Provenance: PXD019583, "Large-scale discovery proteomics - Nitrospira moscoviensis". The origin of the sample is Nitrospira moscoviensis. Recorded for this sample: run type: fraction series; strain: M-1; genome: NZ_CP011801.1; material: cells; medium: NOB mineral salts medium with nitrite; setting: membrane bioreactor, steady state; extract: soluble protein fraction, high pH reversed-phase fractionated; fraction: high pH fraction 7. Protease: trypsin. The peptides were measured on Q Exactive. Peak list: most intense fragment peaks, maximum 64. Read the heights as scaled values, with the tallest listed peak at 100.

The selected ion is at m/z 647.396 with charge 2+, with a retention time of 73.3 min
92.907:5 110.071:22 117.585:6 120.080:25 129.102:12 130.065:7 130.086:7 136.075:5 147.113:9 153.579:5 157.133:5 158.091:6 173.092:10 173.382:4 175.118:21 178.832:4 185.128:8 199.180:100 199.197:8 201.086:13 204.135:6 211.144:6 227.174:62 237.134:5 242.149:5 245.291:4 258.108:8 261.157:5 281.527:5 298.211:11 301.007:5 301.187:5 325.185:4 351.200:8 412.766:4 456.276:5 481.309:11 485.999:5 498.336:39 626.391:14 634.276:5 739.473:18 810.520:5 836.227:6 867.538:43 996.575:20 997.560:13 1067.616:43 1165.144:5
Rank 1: LLAEGALQPLLR
Chance of being right: 99%
Mods: none
Formula: C59H104N16O16
Theoretical neutral mass: 1292.7816 Da
Matched intensity: 68%
Bonds covered: 8 of 11
Residues whose order the peaks leave open: P9-L11
Peak assignments: internal LA-CO (157.133), y1-NH3 (158.091), internal AE-CO (173.092), y1 (175.118), internal LA (185.128), a2 (199.180), internal AE (201.086), internal PL (211.144), b2 (227.174), internal LQ (242.149), internal AEG (258.108), b3 (298.211), y4-NH3 (481.309), y4 (498.336), y5 (626.391), y6 (739.473), y7 (810.520), y8 (867.538), y9 (996.575), y10 (1067.616)